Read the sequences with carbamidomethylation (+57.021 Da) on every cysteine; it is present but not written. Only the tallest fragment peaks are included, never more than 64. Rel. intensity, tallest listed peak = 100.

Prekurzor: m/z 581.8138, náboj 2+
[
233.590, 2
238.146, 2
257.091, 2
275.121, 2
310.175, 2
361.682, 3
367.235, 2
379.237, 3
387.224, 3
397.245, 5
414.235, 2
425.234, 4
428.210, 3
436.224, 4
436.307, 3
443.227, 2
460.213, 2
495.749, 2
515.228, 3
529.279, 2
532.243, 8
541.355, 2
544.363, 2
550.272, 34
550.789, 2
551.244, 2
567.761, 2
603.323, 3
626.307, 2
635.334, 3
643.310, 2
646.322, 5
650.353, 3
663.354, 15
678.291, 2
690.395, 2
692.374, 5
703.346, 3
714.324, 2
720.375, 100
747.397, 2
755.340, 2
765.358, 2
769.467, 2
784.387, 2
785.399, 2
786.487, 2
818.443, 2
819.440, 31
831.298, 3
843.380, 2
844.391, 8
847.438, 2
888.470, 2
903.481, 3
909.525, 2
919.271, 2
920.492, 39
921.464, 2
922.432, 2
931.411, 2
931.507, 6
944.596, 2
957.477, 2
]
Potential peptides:
* ELTVGINGFGR (firm)
Modified residues: none; Monoisotopic mass: 1161.6142 Da; Cleavages seen: 6 of 10; Species: Mus musculus; Observed mass: 1161.613 Da; Order taken from the database: E1-L2, G8-R11
Fragment annotation:
mz,ion
436.224,y4+
550.272,y5+ +N
663.354,y6+ +I
720.375,y7+ +G
819.440,y8+ +V
920.492,y9+ +T
646.322,y6-NH3+
703.346,y7-NH3+
425.234,b4-H2O+

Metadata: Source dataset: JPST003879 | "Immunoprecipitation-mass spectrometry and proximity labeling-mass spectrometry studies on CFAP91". Source organism: Mus musculus. Conditions of this sample: method: nanoLC-MS/MS, timsTOF Pro. The peptides come from proteins digested with trypsin.